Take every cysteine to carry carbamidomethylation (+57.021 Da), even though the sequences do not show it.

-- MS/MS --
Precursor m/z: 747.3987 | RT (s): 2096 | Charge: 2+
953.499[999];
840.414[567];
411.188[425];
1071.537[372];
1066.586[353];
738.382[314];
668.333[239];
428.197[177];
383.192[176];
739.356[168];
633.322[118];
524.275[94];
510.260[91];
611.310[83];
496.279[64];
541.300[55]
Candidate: QADLILTAGTVTM(+31.99)K (80%)
Annotated peaks: y3+ at 411.188 | y4+ at 510.260 | b5-NH3+ at 524.275 | b5+ at 541.300 | y5+ at 611.310 | y6+ at 668.333 | y7+ at 739.356 | y8+ at 840.414 | y9+ at 953.499 | y10+ at 1066.586

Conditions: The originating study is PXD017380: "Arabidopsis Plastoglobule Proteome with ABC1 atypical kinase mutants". The sample is from Arabidopsis thaliana. The sample: strain: Col-0; time: 2.5 weeks growth; medium: soil, 16 hour photoperiod. The proteins underwent trypsin digestion. The measurements were made on Q Exactive.